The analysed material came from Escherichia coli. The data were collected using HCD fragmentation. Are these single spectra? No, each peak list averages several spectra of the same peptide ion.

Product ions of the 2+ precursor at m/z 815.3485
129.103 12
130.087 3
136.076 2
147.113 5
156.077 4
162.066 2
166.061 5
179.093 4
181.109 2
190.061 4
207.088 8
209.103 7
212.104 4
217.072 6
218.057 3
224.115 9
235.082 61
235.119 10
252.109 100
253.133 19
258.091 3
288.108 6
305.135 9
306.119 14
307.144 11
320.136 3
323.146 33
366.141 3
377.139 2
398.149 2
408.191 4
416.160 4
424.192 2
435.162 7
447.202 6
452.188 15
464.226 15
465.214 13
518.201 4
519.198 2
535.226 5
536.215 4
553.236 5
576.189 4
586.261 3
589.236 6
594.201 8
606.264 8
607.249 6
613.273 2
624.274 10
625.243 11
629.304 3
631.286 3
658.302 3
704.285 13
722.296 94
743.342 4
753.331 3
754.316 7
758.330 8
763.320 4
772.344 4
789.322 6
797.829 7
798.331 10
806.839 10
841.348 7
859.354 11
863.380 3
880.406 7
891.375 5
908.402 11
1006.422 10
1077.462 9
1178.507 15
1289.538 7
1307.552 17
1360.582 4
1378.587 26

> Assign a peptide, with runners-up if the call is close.
NHAETAFHPC(cam)GTC(cam)K (99%)

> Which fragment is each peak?
b2 252.11, y6 722.30, b2-NH3 235.08, b3 323.15, y12 1378.59, y11 1307.55, y10 1178.51, b4 452.19, b3-NH3 306.12, y4 465.21, y6-H2O 704.29, y1-H2O 129.10, y7 859.35, y2 307.14, b8 908.40, y5 625.24, internal HP 235.12, prec-NH3++ 806.84, y8 1006.42, b6 624.27, b3-H2O 305.14, a2 224.12, y9 1077.46, y13++ 758.33, b6-H2O 606.26, internal HA 209.10, y7-H2O 841.35, y11-H2O 1289.54, b7-NH3 754.32, b4-NH3 435.16, a8 880.41, b6-NH3 607.25, y4-H2O 447.20, b5 553.24, b5-H2O 535.23, y1 147.11, b8-NH3 891.38, internal PC(cam)GT 416.16, internal PC(cam)GTC(cam) 576.19, y12-H2O 1360.58, b5-NH3 536.22, internal C(cam)G-CO 190.06, y3 408.19, internal PC(cam) 258.09, b7-H2O 753.33, y1-NH3 130.09, internal C(cam)G 218.06, internal HA-CO 181.11, a4 424.19